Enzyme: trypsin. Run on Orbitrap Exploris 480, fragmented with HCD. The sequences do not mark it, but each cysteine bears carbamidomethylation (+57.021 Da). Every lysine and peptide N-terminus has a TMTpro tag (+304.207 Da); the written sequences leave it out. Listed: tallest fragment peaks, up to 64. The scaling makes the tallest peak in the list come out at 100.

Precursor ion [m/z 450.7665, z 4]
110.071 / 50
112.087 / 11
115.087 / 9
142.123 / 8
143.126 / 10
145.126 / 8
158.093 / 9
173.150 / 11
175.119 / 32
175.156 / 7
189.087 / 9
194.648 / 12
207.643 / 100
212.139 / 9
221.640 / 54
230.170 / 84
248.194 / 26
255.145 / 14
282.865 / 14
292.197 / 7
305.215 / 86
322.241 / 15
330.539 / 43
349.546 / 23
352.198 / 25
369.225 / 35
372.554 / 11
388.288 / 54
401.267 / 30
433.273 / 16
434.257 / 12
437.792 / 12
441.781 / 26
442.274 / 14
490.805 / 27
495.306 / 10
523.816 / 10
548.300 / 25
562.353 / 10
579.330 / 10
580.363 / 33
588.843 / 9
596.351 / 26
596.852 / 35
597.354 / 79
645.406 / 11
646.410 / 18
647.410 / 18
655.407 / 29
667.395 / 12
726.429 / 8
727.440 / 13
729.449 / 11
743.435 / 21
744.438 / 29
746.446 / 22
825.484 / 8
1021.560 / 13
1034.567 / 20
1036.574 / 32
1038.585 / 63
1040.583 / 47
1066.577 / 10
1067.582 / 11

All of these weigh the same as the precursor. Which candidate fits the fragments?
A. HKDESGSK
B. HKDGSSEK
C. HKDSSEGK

B, HKDGSSEK. Counting the matched b and y ions gives 6 for A, 10 for B and 6 for C.

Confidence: 0.99
Fragment assignments:
580.363  y2 +EK
667.395  y3 +S
442.274  b1 +H
221.640  b1²⁺
437.792  b2²⁺ +K
292.197  b2³⁺
495.306  b3²⁺ +D
330.539  b3³⁺
523.816  b4²⁺ +G
349.546  b4³⁺
562.353  y2-H2O
110.071  immonium H
305.215  intact tag